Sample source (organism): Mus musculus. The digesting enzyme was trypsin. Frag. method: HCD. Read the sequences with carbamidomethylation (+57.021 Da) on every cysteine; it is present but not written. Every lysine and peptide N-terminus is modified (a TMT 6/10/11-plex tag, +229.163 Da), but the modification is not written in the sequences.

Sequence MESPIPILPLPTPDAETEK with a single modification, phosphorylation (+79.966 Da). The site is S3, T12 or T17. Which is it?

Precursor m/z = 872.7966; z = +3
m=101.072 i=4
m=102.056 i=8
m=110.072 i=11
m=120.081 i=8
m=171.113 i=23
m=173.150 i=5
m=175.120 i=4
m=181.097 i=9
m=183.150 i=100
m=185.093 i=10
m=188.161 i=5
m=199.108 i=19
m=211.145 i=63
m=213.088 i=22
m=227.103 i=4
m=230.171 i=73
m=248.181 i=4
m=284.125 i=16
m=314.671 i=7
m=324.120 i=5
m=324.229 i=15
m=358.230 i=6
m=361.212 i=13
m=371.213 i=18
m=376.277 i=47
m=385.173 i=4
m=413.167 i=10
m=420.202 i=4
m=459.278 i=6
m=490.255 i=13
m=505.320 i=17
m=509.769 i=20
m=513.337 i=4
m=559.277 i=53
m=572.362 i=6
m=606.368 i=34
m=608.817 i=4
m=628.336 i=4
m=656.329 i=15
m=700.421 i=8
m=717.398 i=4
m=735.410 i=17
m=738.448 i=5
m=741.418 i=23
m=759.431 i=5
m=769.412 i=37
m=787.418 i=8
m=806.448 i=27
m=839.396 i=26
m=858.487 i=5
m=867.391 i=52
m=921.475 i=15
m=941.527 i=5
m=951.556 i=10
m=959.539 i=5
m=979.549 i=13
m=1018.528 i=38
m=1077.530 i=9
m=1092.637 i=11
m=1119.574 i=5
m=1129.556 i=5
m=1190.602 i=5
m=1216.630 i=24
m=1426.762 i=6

The modification sits at S3, so the peptide is MES[Phospho]PIPILPLPTPDAETEK. What is seen for b5 at 867.391, b7 at 1077.530 and y9 at 1216.630 fits S3 and does not fit T12. Compatible with y3 at 606.368, b5 at 867.391 and y7 at 1018.528: S3. Not compatible: T17.

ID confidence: confident
Peak labels: 102.056 (immonium E), 171.113 (internal PT-CO), 181.097 (internal PT-H2O), 183.150 (internal PI-CO), 185.093 (internal PD-CO), 199.108 (internal PT), 211.145 (internal PI), 213.088 (internal PD), 230.171 (intact tag), 284.125 (internal PDA), 324.229 (internal IPI), 361.212 (b1), 376.277 (y1), 385.173 (internal TPDA), 413.167 (internal PDAE), 490.255 (b2), 505.320 (y2), 509.769 (y7²⁺), 559.277 (b3-H3PO4), 606.368 (y3), 608.817 (y9²⁺), 656.329 (b4-H3PO4), 717.398 (y4-H2O), 735.410 (y4), 769.412 (b5-H3PO4), 806.448 (y5), 839.396 (a5), 867.391 (b5), 921.475 (y6), 979.549 (b7-H3PO4), 1018.528 (y7), 1077.530 (b7), 1092.637 (b8-H3PO4), 1119.574 (y8), 1190.602 (b8), 1216.630 (y9), 1426.762 (y11)